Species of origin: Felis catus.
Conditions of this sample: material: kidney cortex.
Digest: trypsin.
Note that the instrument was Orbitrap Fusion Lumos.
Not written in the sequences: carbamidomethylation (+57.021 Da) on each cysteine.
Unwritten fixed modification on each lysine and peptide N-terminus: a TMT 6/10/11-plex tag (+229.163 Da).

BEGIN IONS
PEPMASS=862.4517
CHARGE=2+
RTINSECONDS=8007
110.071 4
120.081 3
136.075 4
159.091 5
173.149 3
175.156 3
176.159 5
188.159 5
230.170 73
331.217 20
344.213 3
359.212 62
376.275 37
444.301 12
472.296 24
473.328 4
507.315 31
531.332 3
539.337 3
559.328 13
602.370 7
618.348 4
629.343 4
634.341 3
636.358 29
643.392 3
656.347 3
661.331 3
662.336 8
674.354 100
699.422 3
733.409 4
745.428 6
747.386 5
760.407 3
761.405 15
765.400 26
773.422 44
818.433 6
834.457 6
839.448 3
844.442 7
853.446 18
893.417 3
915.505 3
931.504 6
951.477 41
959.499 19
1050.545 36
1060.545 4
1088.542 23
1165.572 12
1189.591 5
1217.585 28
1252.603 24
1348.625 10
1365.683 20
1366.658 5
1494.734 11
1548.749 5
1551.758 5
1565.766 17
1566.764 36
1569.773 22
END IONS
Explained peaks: y1 +K 376.275; y2 +M 507.315; y3 +E 636.358; y4 +E 765.400; y5 +W 951.477; y6 +V 1050.545; y7 +D 1165.572; y8 +S 1252.603; y9 +I 1365.683; b1 +E 359.212; b2 +I 472.296; b3 +S 559.328; b4 +D 674.354; b5 +V 773.422; b6 +W 959.499; b7 +E 1088.542; b8 +E 1217.585; b9 +M 1348.625; y3-H2O 618.348; y4-H2O 747.386; b4-H2O 656.347; a1 331.217; a2 444.301; a3 531.332; a5 745.428; a6 931.504; a7 1060.545; a8 1189.591; p-H2O^2+ 853.446; W immonium 159.091; whole tag 230.170
Candidate peptides:
1. EISDVWEEMK: 99%
Formula: C71[13C]8H124N14[15N]2O24S
Calculated monoisotopic mass: 1722.8904 Da
Error: -0.9 ppm
Bond coverage: 9 of 9
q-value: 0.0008
Taxon: Felis catus
Precursor neutral mass: 1722.889 Da
Order not shown by the fragments: none